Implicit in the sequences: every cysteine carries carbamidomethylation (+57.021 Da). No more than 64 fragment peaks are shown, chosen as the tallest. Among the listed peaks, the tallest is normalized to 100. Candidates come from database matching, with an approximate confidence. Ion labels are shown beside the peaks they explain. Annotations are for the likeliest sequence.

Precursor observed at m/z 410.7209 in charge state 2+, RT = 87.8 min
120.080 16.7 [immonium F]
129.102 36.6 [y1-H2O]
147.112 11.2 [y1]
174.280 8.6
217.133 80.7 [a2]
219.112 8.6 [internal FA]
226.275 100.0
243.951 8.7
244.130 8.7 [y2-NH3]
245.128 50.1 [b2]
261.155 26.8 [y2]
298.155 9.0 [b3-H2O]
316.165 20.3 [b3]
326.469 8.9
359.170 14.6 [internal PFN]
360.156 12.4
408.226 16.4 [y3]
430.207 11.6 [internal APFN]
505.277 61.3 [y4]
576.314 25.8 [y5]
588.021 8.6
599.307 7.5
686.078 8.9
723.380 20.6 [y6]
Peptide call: PFAPFNK, 99%
Modifications: none
Precursor mass error: -0.8 ppm
Explained intensity: 72%
Cleavages seen: 6 of 6
Protein: Eukaryotic translation initiation factor 3 subunit 7 (CHLRE_05g242300v5, A0A2K3DSI2)
Taxon: Chlamydomonas reinhardtii
Observed mass: 819.427 Da
Order not fixed by the main ion series: none

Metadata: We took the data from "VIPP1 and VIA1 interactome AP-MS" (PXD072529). The study's record names Synechocystis sp. PCC 6803 and Chlamydomonas reinhardtii. Experimental condition: extract: co-immunoprecipitation eluate, in-gel trypsin digest. Protein digestion was performed with trypsin. Fragmentation by HCD.